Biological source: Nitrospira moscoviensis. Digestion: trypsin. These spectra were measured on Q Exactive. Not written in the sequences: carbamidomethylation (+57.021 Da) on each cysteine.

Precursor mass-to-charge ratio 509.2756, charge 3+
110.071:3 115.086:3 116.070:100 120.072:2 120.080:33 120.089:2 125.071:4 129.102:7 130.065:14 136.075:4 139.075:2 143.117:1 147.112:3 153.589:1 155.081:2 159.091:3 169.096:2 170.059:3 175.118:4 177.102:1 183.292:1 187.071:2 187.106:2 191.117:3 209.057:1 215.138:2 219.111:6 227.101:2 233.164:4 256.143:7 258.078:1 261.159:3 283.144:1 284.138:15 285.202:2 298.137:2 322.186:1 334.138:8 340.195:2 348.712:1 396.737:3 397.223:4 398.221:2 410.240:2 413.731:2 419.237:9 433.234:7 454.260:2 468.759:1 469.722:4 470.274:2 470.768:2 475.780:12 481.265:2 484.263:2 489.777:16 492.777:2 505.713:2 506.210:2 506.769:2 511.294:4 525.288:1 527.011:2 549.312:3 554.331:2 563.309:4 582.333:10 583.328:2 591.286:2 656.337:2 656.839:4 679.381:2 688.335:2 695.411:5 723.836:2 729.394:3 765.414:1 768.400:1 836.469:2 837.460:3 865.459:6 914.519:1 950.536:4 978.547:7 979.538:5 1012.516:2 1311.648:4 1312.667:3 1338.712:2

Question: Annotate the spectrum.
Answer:
  116.070 y1
  215.138 y2
  285.202 b2
  511.294 b4
  582.333 b5
  679.381 b6
  340.195 b6^2+
  865.459 b7
  433.234 b7^2+
  978.547 b8
  489.777 b8^2+
  563.309 b9^2+
  656.337 b11^2+
  481.265 b8-17^2+
  169.096 int AP
  187.071 int AD
  191.117 int FA-28
  219.111 int FA
  227.101 int PE
  233.164 int LF-28
  256.143 int PW-28
  261.159 int LF
  284.138 int PW
  298.137 int PEA
  334.138 int FAD
  397.223 int PWL
  120.080 imm F
  159.091 imm W

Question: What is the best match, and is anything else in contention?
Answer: RKPEAPWLFADVP
Reliability: 99%